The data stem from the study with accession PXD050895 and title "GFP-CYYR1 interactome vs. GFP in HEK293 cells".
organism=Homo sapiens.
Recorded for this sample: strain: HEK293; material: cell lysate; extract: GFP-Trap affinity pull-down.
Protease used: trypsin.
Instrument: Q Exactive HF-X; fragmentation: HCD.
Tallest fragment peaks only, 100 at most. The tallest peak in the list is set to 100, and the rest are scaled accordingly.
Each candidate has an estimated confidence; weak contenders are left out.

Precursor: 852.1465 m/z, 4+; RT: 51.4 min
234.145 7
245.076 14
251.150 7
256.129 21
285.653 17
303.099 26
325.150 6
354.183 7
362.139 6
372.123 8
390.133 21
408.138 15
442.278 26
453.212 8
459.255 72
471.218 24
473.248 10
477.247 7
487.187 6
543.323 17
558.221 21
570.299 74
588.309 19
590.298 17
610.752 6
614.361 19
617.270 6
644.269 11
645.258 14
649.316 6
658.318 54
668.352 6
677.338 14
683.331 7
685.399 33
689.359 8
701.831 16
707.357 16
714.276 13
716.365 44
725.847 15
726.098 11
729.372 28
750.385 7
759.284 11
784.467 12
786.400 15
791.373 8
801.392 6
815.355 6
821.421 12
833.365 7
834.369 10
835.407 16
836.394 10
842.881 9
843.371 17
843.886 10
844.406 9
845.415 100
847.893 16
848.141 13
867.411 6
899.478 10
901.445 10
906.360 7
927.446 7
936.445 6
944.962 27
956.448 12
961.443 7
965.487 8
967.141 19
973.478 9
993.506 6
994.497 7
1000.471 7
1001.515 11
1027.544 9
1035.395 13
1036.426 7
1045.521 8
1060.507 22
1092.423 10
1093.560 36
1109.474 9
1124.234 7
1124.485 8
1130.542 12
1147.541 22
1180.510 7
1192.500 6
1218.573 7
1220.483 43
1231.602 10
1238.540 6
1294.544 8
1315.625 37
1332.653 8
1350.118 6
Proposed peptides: {"DEYVHDFEGQPSLSTEGHSIQTIQHPPSNR": 0.99}
Modifications: none
Chemical formula: C146H217N43O52
Mass error: -2.6 ppm
Protein match: Mothers against decapentaplegic homolog 4 (SMAD4, Q13485)
Organism: Homo sapiens
Measured neutral mass: 3404.557 Da
Peak labels:
245.076 → b2
285.653 → y5++
354.183 → y6++
390.133 → b3-H2O
408.138 → b3
473.248 → y4
570.299 → y5
610.752 → b10++
644.269 → b5
689.359 → y12++
707.357 → y6
729.372 → y20+++
759.284 → b6
786.400 → y14++
835.407 → y7
847.893 → precursor-NH3++++
848.141 → precursor-NH3++++ isotope
901.445 → y16++
906.360 → b7
936.445 → y17-NH3++
944.962 → y17++
967.141 → y26+++
1001.515 → y18++
1035.395 → b8
1092.423 → b9
1093.560 → y20++
1220.483 → b10
1315.625 → y24-NH3++
1350.118 → b24++